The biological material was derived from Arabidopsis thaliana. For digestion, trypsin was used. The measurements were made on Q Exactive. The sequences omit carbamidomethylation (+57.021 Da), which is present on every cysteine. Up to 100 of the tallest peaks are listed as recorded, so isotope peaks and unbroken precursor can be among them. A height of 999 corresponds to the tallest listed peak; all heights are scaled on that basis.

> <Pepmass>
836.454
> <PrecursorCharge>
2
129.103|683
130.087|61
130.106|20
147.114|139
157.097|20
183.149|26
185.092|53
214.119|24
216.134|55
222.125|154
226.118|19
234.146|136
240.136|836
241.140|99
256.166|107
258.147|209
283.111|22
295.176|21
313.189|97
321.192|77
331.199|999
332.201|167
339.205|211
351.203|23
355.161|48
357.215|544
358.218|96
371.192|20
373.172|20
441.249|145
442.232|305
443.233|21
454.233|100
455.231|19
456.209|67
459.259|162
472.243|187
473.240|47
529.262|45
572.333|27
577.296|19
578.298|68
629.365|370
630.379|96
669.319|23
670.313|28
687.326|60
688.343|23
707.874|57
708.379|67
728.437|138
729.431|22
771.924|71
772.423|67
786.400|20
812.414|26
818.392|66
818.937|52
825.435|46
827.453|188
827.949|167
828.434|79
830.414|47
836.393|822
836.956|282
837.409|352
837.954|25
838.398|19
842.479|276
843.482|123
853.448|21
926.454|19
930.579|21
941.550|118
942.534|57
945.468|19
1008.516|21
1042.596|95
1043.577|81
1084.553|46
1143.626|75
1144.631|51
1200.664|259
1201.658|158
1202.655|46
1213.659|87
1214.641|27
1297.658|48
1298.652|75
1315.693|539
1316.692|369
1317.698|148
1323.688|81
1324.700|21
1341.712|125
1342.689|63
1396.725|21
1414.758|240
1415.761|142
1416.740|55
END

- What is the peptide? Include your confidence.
  1. EKVN[Deamidated]GTTVNVGIQPSK (0.99)

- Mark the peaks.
  m/z 129.103: y1-H2O
m/z 130.087: y1-NH3
m/z 130.106: y1-H2O isotope
m/z 147.114: y1
m/z 157.097: int. VG
m/z 185.092: int. PS
m/z 214.119: int. VN
m/z 216.134: y2-H2O
m/z 226.118: int. QP
m/z 234.146: y2
m/z 240.136: b2-H2O
m/z 241.140: b2-H2O isotope
m/z 258.147: b2
m/z 313.189: y3-H2O
m/z 331.199: y3
m/z 332.201: y3 isotope
m/z 339.205: b3-H2O
m/z 357.215: b3
m/z 358.218: b3 isotope
m/z 373.172: int. VN[Deamidated]GT
m/z 441.249: y4-H2O
m/z 442.232: y4-NH3
m/z 443.233: y4-NH3 isotope
m/z 454.233: b4-H2O
m/z 459.259: y4
m/z 472.243: b4
m/z 529.262: b5
m/z 572.333: y5
m/z 629.365: y6
m/z 707.874: y14++
m/z 708.379: y14++ isotope
m/z 728.437: y7
m/z 771.924: y15++
m/z 772.423: y15++ isotope
m/z 812.414: b8-H2O
m/z 825.435: y8-NH3
m/z 827.453: precursor-H2O++
m/z 827.949: precursor-H2O++ isotope
m/z 830.414: b8
m/z 842.479: y8
m/z 843.482: y8 isotope
m/z 926.454: b9-H2O
m/z 941.550: y9
m/z 1042.596: y10
m/z 1143.626: y11
m/z 1144.631: y11 isotope
m/z 1200.664: y12
m/z 1201.658: y12 isotope
m/z 1202.655: y12 2nd isotope
m/z 1213.659: b12
m/z 1297.658: y13-H2O
m/z 1298.652: y13-NH3
m/z 1315.693: y13
m/z 1316.692: y13 isotope
m/z 1317.698: y13 2nd isotope
m/z 1323.688: b13-H2O
m/z 1324.700: b13-H2O isotope
m/z 1341.712: b13
m/z 1396.725: y14-H2O
m/z 1414.758: y14
m/z 1415.761: y14 isotope

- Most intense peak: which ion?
  Peak at m/z 331.199, assigned y3: the last 3 residues (PSK), charge 1+.